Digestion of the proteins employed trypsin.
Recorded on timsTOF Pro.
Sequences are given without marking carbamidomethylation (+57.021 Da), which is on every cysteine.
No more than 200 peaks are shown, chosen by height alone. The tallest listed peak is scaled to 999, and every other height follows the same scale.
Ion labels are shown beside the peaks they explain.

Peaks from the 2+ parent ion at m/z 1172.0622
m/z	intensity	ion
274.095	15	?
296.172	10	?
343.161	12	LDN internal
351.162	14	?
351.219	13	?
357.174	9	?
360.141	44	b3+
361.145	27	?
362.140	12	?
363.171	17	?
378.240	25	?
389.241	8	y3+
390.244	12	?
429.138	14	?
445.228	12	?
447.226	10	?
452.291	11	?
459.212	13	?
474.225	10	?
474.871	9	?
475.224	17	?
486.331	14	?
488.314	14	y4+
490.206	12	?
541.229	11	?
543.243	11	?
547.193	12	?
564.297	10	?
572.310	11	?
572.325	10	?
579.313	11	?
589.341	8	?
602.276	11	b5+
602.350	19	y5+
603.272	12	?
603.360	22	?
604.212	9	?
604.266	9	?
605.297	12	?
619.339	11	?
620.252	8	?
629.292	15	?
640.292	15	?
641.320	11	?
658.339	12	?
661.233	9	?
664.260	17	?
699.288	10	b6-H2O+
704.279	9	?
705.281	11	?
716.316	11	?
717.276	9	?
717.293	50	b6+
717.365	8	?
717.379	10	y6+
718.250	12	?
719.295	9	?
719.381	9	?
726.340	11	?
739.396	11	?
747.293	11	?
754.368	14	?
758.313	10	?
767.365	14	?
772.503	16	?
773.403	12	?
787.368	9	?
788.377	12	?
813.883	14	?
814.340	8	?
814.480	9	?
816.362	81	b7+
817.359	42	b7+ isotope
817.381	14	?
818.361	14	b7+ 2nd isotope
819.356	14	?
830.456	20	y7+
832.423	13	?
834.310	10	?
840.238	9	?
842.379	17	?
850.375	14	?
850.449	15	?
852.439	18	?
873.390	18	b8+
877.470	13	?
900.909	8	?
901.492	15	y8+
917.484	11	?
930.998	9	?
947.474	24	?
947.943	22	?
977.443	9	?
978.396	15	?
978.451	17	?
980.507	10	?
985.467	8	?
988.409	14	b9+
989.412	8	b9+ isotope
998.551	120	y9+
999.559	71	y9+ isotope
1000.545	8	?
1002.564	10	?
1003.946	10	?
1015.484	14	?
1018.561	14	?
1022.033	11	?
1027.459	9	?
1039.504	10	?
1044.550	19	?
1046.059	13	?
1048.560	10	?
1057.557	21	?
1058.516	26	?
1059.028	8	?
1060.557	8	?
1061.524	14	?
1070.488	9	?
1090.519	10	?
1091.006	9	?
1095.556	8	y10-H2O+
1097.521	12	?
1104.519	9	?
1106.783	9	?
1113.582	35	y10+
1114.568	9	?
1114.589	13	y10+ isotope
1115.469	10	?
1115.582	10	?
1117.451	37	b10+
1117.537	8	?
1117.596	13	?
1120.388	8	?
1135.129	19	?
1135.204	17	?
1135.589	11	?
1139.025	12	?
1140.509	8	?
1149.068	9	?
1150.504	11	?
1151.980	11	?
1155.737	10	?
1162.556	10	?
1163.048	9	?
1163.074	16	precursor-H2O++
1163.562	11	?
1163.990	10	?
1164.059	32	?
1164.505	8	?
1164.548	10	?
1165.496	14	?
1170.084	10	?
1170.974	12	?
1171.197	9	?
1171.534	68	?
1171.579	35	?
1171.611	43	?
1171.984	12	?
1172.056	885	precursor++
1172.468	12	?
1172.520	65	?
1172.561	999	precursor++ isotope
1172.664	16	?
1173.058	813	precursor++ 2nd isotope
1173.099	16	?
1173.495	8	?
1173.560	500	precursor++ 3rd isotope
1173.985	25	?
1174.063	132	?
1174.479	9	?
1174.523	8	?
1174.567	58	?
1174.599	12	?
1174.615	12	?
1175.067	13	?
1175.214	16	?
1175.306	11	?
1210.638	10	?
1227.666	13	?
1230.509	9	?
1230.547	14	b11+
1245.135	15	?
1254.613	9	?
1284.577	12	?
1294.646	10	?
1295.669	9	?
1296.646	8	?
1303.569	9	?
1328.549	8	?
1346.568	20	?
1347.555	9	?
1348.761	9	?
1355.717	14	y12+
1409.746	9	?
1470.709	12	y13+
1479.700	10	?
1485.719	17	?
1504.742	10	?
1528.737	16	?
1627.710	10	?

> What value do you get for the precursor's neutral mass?
2342.110 Da, calculated as (m/z − 1.00728) × 2.

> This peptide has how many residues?
21 residues in total.

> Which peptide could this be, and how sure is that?
* PMMIEDVGDELDPALDNVLEK - firm

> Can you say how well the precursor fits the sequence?
The calculated value is m/z 1172.0584, and the resulting error is +3.3 ppm.

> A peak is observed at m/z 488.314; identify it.
The peak at m/z 488.314 comes from y4+, that is, the last 4 residues (VLEK), charge 1+.

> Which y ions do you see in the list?
y3, y4, y5, y6, y7, y8, y9, y10, y12 and y13.

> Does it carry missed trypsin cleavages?
Zero.